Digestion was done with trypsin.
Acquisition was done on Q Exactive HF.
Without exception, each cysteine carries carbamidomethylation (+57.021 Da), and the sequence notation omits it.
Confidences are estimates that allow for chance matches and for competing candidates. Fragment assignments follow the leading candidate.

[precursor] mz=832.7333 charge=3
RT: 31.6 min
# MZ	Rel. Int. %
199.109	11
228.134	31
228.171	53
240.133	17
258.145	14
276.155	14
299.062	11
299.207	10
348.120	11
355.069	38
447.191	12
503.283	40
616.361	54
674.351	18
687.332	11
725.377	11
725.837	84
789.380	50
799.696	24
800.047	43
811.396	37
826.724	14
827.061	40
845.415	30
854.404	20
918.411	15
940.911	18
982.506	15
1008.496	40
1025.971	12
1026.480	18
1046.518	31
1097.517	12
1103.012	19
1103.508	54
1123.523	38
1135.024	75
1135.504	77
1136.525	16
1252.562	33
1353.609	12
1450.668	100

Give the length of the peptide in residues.
22 amino acid residues.

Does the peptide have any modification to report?
Yes, as follows: oxidation on M4.

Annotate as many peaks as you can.
276.155 y2 +EK; 503.283 y5 +GGL; 616.361 y6 +I; 1008.496 y9 +YND; 1123.523 y10 +D; 1252.562 y11 +E; 1353.609 y12 +T; 1450.668 y13 +P; 725.837 y13²⁺; 854.404 y15²⁺ +EK; 1135.024 y20²⁺; 228.171 b2 +VK; 299.207 b3 +A; 674.351 b6 +M[+15.9949]EV; 789.380 b7 +D; 918.411 b8 +E; 1046.518 b9 +K; 687.332 b12²⁺ +PTE; 940.911 b16²⁺; 1025.971 b18²⁺ +IG; 258.145 y2-H2O; 1103.012 y20-CH4SO²⁺; 725.377 b7-CH4SO; 811.396 precursor-CH4SO³⁺; 826.724 precursor-H2O³⁺; 827.061 precursor-NH3³⁺; 199.109 PT internal; 228.134 IGG internal; 348.120 AM[+15.9949]E internal; 447.191 AM[+15.9949]EV internal; 1026.480 b18²⁺ iso1

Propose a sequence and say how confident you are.
VKAM[+15.9949]EVDEKPTEDYNDIGGLEK [99%]

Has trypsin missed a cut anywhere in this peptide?
After K2; 1 in total.

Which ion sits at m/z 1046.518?
m/z 1046.518, ion b9, the first 9 residues (VKAMEVDEK), charge 1+.

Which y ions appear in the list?
y2, y5, y6, y9, y10, y11, y12, y13, y15 and y20.

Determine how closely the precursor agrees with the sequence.
Calculated m/z 832.7319 implies an error of +1.7 ppm.